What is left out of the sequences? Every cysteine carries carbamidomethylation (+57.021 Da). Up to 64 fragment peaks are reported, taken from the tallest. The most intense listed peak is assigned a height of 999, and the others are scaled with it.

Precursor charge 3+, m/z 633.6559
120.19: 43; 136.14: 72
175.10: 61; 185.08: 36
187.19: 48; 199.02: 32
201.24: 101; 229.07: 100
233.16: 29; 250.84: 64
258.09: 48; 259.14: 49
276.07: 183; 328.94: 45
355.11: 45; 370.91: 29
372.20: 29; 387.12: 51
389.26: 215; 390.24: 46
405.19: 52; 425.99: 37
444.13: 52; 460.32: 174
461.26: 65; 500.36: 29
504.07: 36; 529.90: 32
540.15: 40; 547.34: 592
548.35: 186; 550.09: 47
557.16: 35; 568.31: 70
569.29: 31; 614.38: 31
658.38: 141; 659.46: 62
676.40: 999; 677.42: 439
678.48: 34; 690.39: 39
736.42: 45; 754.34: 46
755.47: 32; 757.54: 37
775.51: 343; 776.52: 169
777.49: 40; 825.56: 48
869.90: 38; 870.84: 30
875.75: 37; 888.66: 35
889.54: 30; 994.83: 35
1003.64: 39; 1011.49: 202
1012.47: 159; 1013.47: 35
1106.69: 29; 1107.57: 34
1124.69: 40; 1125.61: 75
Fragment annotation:
* 175.10 = y1 +R
* 276.07 = y2 +T
* 389.26 = y3 +I
* 460.32 = y4 +A
* 547.34 = y5 +S
* 676.40 = y6 +E
* 775.51 = y7 +V
* 888.66 = y8 +L
* 1003.64 = y9 +D
* 568.31 = b5
* 754.34 = b7 +GE
* 1011.49 = b10 +AAD
* 1124.69 = b11 +L
* 259.14 = y2-NH3
* 372.20 = y3-NH3
* 658.38 = y6-H2O
* 233.16 = b2-H2O
* 736.42 = b7-H2O
* 120.19 = imm(F)
* 390.24 = y3 M+1
* 461.26 = y4 M+1
* 548.35 = y5 M+1
* 569.29 = b5 M+1
* 659.46 = y6-H2O M+1
* 677.42 = y6 M+1
* 776.52 = y7 M+1
* 1012.47 = b10 M+1
Hits:
  YSFGLGEAADLVESAITR, secure
PTMs: none
Monoisotopic mass: 1897.9422 Da
Precursor mass error: +2.0 ppm
Intensity explained: 73%
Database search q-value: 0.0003
Residues whose order the peaks leave open: Y1-L5, G6-E7

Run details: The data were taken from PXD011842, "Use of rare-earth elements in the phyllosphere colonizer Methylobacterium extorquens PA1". The sample is from Methylorubrum extorquens PA1. Cleaved with trypsin. Precursors were fragmented using HCD; instrument: Orbitrap Fusion. Expect fragment mass errors of up to 0.5 m/z.